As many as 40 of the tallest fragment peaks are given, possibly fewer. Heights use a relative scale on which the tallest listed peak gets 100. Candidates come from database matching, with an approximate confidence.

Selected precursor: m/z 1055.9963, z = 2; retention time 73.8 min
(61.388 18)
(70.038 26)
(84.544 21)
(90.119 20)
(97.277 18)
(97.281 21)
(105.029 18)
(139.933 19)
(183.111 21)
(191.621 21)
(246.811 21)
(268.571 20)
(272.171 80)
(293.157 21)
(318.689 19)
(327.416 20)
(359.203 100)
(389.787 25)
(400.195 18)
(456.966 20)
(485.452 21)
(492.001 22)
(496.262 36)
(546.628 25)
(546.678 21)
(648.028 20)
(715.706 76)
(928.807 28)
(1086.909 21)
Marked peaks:
- 272.171: y2
- 359.203: y3
- 496.262: y4
Candidate: SYGYSNEIGPGVYDIHSPR
Conf.: 60%
Neutral mass: 2109.978 Da

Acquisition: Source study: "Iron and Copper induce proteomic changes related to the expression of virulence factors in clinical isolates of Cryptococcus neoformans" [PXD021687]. The sample analysed here came from Cryptococcus neoformans VNI. Conditions of this sample: strain: clinical isolate 2807 (VNI); material: cytoplasmic protein extract of yeast cells; medium: minimal medium. enzyme=trypsin. The data come from Q Exactive HF.